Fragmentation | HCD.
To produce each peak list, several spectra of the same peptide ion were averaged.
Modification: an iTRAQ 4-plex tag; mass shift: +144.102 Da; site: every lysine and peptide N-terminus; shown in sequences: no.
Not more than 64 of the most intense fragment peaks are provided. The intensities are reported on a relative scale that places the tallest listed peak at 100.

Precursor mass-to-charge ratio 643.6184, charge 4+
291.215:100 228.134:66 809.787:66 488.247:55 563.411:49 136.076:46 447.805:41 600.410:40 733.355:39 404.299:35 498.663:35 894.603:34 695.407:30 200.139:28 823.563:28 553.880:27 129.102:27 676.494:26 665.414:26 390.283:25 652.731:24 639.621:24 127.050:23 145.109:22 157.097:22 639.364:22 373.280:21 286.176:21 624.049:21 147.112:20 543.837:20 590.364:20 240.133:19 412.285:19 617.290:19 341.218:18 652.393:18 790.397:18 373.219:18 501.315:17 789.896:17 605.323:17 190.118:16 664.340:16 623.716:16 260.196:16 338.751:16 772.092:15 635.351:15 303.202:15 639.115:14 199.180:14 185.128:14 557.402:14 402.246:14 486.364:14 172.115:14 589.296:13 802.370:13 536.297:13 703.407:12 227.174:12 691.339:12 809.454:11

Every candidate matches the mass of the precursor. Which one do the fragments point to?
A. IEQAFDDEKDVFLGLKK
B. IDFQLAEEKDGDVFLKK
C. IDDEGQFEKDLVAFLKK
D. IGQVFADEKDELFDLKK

Candidate C: IDDEGQFEKDLVAFLKK.

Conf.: confident
Interpreted peaks: whole tag at 145.109; y1 at 291.215; y3++ at 338.751; b2 at 373.219; int. EK at 402.246; y4++ at 412.285; y5++ at 447.805; b3 at 488.247; y9+++ at 498.663; int. KDL at 501.315; y7++ at 553.880; y2 at 563.411; a4 at 589.296; b4 at 617.290; prec-H2O++++ at 639.115; prec-NH3++++ at 639.364; prec-NH3++++ isotope at 639.621; y13+++ at 652.393; y13+++ isotope at 652.731; int. FEKD at 664.340; y3 at 676.494; y14+++ at 695.407; b10++ at 733.355; y16+++ at 772.092; b11++ at 789.896; b11++ isotope at 790.397; b6 at 802.370; y4 at 823.563; y5 at 894.603